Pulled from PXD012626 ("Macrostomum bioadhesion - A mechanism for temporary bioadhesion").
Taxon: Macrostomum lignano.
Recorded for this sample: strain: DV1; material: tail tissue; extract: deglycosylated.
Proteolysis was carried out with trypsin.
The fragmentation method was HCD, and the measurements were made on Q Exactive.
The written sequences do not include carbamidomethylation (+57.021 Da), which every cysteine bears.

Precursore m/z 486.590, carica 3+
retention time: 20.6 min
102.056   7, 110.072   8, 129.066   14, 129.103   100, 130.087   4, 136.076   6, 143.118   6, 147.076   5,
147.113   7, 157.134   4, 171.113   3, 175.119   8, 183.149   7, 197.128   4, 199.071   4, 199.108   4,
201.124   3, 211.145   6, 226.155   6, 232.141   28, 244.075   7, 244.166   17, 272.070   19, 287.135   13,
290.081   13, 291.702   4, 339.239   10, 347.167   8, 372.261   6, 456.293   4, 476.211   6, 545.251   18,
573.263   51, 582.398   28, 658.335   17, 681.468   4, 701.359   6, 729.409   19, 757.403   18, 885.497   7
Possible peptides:
1. MRQELVKPEDGR [99%]
Modified residues: none
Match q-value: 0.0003
Observed mass: 1456.748 Da
Stretches of unproven order: M1-E4
Interpreted peaks: {"y5": 573.263, "y2": 232.141, "a6": 729.409, "b4": 545.251, "b6": 757.403, "b5": 658.335, "y5++": 287.135, "y3": 347.167, "y1": 175.119, "b7": 885.497, "imm. E": 102.056, "y6": 701.359, "y4": 476.211}